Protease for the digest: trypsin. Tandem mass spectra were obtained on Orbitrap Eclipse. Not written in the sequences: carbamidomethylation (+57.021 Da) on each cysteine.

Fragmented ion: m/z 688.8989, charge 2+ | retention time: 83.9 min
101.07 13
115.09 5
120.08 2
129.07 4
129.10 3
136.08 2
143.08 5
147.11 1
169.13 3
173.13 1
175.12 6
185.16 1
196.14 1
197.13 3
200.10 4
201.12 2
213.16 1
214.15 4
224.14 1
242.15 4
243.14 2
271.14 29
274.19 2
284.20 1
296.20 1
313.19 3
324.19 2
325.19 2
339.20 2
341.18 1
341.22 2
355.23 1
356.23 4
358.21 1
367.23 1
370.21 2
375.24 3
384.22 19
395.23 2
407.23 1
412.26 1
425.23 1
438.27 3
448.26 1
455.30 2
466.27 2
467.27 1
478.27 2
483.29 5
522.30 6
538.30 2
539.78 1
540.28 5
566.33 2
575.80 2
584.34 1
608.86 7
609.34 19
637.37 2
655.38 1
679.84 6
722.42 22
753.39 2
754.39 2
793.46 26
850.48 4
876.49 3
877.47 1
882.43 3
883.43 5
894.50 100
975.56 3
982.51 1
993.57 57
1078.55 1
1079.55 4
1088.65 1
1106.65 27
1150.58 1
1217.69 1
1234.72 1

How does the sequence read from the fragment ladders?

The neutral mass of the precursor (m/z 688.8989, 2+) is 1375.783 Da.

y ladder from the C-terminus, baseline water + proton = 19.018:
y1 175.12: +156.10 = R
y2 274.19: +99.07 = V
y3 375.24: +101.05 = T
y4 522.30: +147.06 = F
y5 609.34: +87.04 = S
y6 722.42: +113.08 = L/I
y7 793.46: +71.04 = A
y8 894.50: +101.04 = T
y9 993.57: +99.07 = V
y10 1106.65: +113.08 = L/I
y11 1234.72: +128.07 = Q
Last y ion to MH+: 142.07 = a gap consistent with A + A

b series read N-terminus first; origin at a proton (1.007):
b2 143.08: +142.07 = a gap consistent with A + A
b3 271.14: +128.06 = Q
b4 384.22: +113.08 = L/I
b5 483.29: +99.07 = V
b6 584.34: +101.05 = T
b7 655.38: +71.04 = A

Sequence with mass gaps: {142.07}QLVTALSFTVR. Leu and Ile weigh the same, so both are written L.

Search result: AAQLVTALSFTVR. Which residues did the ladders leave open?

142.07 = AA (calculated 142.074)
Whole peptide: calculated 1375.782 Da, measured 1375.783.

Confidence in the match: 99%
Ions assigned:
y1: 175.12
y2: 274.19
y3: 375.24
y4: 522.30
y5: 609.34
y6: 722.42
y7: 793.46
y8: 894.50
y9: 993.57
y10: 1106.65
y11: 1234.72
b2: 143.08
b3: 271.14
b4: 384.22
b5: 483.29
b6: 584.34
b7: 655.38
y3-NH3: 358.21
y8-H2O: 876.49
y8-NH3: 877.47
y9-H2O: 975.56
y10-H2O: 1088.65
y11-NH3: 1217.69
y11-H2O++: 608.86
b6-H2O: 566.33
b7-H2O: 637.37
a2: 115.09
a3: 243.14
a4: 356.23
a5: 455.30
int(VT-CO): 173.13
int(LV-CO): 185.16
int(AQ): 200.10
int(VT): 201.12
int(LV): 213.16
int(QL-CO): 214.15
int(QL): 242.15
int(AQL): 313.19
int(QLV): 341.22
int(AQLV): 412.26
imm(Q): 101.07
imm(F): 120.08